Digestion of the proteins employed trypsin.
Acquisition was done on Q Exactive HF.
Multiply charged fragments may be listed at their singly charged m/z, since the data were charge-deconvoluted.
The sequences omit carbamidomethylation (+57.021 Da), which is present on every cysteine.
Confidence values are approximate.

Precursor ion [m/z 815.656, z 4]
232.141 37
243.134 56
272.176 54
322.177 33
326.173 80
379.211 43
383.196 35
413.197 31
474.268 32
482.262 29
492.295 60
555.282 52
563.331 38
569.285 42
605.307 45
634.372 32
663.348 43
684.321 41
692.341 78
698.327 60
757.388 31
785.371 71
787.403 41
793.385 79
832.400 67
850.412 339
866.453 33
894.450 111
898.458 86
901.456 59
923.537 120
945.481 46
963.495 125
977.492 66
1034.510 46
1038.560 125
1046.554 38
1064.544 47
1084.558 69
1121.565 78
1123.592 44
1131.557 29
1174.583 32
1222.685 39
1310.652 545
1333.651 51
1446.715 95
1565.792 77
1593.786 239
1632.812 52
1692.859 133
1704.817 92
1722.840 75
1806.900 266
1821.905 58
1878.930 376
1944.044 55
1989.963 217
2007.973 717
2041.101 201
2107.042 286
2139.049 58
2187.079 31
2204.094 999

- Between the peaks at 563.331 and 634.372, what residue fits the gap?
  Spacing 71.041 -> alanine (A), residue mass 71.037.

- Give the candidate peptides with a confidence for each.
  LGAHLAAGTTVMHEGFVNFNAGTLGTSMIEGR 0.99

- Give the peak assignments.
  232.14 -> y2; 474.27 -> y4; 605.31 -> y5; 692.34 -> y6; 793.39 -> y7; 850.41 -> y8; 963.50 -> y9; 1064.54 -> y10; 1121.57 -> y11; 379.21 -> b4; 492.30 -> b5; 563.33 -> b6; 634.37 -> b7; 1123.59 -> b12; 1446.72 -> b15; 1593.79 -> b16; 1692.86 -> b17; 1806.90 -> b18; 977.49 -> b19++; 1034.51 -> b20++; 2139.05 -> b21; 832.40 -> y8-H2O; 945.48 -> y9-H2O; 1174.58 -> y12-H2O; 1565.79 -> a16

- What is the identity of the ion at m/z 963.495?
  The peak at m/z 963.495 is y9: the last 9 residues (LGTSMIEGR), charge 1+.